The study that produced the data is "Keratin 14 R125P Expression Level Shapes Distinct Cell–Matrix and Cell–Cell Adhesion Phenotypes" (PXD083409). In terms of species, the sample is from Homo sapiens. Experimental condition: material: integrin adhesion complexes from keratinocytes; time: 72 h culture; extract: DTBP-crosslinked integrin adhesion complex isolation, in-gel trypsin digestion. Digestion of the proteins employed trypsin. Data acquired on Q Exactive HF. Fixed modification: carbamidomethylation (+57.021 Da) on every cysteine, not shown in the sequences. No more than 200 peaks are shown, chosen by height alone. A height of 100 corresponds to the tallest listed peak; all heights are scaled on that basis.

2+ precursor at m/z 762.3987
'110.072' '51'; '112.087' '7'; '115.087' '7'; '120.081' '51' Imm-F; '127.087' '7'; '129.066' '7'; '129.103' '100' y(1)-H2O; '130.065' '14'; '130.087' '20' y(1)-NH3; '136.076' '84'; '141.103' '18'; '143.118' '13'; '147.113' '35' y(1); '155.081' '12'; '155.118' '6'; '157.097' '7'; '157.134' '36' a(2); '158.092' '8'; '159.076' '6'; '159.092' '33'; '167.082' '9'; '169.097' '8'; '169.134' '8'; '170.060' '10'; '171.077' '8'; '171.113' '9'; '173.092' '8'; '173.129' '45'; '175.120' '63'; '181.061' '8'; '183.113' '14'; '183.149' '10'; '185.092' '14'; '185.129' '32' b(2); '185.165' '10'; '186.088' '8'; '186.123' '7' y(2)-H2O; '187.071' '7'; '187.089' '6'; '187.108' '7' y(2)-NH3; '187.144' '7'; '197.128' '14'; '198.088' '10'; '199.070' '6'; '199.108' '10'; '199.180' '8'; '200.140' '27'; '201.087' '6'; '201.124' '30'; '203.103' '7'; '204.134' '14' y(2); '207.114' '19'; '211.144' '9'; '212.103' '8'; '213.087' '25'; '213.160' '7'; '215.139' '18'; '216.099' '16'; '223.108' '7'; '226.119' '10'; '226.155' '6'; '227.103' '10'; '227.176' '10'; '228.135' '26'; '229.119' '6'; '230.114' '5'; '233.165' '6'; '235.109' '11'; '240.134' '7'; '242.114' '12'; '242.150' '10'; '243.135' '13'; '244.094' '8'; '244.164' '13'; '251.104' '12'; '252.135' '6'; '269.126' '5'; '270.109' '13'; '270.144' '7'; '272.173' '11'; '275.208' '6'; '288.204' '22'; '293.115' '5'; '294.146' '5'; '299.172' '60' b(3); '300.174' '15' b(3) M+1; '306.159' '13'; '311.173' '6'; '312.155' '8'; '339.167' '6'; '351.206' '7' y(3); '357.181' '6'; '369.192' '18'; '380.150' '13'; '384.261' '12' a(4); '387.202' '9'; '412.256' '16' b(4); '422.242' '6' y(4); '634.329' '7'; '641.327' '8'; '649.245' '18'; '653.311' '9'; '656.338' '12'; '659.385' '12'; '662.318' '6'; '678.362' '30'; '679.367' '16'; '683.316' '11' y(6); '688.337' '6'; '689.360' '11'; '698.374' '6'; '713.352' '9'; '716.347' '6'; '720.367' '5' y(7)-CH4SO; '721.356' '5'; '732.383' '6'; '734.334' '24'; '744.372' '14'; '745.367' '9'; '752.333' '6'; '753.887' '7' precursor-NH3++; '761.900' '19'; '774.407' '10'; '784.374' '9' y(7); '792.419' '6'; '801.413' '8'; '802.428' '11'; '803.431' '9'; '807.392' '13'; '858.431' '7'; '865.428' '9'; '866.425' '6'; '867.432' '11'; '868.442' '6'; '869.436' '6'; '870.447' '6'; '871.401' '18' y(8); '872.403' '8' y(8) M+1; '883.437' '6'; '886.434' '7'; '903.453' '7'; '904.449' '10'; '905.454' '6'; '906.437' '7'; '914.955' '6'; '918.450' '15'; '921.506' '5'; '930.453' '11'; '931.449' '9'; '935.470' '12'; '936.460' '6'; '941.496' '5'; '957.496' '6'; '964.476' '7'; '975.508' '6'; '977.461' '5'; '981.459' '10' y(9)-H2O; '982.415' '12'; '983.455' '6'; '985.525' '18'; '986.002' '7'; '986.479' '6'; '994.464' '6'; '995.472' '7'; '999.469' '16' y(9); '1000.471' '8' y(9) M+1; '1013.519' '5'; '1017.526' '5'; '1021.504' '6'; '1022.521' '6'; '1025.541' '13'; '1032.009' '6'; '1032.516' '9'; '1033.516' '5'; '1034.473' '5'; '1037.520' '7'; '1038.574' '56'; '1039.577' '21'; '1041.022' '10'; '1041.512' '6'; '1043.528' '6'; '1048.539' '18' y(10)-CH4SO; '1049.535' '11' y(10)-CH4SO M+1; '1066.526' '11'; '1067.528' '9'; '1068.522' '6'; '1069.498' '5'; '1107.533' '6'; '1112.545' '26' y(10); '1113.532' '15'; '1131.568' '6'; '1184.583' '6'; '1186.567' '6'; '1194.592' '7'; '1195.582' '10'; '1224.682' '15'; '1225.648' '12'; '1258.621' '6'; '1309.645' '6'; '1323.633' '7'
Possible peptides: {"ALNILQSTNM[+15.9949]AFGK": "near certain, 99%"}
Modifications: oxidation on M10
Molecular formula: C66H110N18O21S
Precursor error: +1.0 ppm
Matched intensity: 23%
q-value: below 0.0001